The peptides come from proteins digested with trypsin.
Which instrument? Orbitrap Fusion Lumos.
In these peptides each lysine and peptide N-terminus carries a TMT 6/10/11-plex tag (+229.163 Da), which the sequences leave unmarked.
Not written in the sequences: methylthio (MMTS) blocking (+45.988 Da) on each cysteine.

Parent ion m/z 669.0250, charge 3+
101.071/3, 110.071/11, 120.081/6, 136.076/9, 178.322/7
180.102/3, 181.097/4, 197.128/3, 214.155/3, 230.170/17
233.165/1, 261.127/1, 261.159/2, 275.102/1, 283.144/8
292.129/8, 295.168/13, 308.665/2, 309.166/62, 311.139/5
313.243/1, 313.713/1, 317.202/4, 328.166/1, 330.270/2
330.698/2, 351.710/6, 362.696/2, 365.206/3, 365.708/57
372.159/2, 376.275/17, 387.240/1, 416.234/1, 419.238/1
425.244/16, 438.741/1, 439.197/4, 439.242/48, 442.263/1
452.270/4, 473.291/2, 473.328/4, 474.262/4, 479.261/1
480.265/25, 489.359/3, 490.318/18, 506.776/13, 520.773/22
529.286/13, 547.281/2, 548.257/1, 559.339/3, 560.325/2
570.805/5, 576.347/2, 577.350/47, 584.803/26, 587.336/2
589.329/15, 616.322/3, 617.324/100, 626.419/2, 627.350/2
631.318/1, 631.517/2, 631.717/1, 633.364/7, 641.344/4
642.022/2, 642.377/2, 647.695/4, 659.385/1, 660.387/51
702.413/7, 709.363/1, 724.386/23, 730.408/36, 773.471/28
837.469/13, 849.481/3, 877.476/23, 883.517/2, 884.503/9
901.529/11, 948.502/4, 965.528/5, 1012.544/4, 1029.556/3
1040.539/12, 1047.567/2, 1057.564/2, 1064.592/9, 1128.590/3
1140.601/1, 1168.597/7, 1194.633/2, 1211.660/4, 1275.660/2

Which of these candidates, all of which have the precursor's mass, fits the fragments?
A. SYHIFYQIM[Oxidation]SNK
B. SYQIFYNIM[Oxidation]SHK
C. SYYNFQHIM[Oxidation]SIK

A, sequence SYHIFYQIM[Oxidation]SNK. The number of matched b and y ions is 23 for A, 3 for B and 4 for C.

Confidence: 99%
Peak annotations: 101.071 (immonium Q); 110.071 (immonium H); 120.081 (immonium F); 136.076 (immonium Y); 230.170 (intact tag); 233.165 (int IF-CO); 261.127 (int IM[Oxidation]); 261.159 (int IF); 283.144 (int FY-CO); 292.129 (int YQ); 309.166 (b3++); 311.139 (int FY); 317.202 (b1); 330.698 (y4-CH4SO++); 362.696 (y4++); 365.708 (b4++); 376.275 (y1); 387.240 (y5-CH4SO++); 419.238 (y5++); 439.197 (int FYQ); 439.242 (b5++); 452.270 (a2); 473.291 (y2-NH3); 474.262 (y6-H2O++); 480.265 (b2); 490.318 (y2); 520.773 (b6++); 559.339 (y3-H2O); 560.325 (y3-NH3); 577.350 (y3); 584.803 (b7++); 589.329 (a3); 617.324 (b3); 641.344 (b8++); 647.695 (parent-CH4SO+++); 660.387 (y4-CH4SO); 702.413 (a4); 724.386 (y4); 730.408 (b4); 773.471 (y5-CH4SO); 837.469 (y5); 849.481 (a5); 877.476 (b5); 901.529 (y6-CH4SO); 948.502 (y6-NH3); 965.528 (y6); 1012.544 (a6); 1040.539 (b6); 1064.592 (y7-CH4SO); 1128.590 (y7); 1140.601 (a7); 1168.597 (b7); 1211.660 (y8-CH4SO); 1275.660 (y8)